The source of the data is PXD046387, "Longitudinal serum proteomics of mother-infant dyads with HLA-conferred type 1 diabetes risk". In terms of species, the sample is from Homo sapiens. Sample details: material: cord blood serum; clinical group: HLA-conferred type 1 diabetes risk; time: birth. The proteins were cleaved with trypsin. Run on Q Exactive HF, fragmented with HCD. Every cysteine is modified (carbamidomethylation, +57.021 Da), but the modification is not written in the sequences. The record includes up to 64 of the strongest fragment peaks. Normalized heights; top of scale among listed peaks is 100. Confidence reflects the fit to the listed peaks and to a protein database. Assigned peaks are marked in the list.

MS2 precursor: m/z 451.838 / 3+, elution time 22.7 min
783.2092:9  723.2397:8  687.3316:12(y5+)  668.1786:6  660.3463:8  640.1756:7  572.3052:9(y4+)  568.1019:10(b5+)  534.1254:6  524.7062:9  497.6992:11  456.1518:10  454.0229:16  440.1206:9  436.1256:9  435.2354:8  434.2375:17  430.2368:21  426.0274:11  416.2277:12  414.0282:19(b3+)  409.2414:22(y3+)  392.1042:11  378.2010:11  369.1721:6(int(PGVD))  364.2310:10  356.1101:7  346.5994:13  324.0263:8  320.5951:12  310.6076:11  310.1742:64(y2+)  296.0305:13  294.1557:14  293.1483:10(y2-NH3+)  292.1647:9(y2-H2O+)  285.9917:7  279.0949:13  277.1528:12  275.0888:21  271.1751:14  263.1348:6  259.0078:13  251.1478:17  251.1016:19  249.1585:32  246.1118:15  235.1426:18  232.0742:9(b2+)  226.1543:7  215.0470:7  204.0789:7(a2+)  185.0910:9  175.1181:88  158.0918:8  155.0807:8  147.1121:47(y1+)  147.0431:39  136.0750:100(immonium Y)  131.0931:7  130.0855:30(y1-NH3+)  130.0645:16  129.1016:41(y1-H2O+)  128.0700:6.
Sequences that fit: {"ACEPGVDYVYK, carrying an iron(III) ion in place of three protons (+52.911 Da) at an undetermined site": "90%"}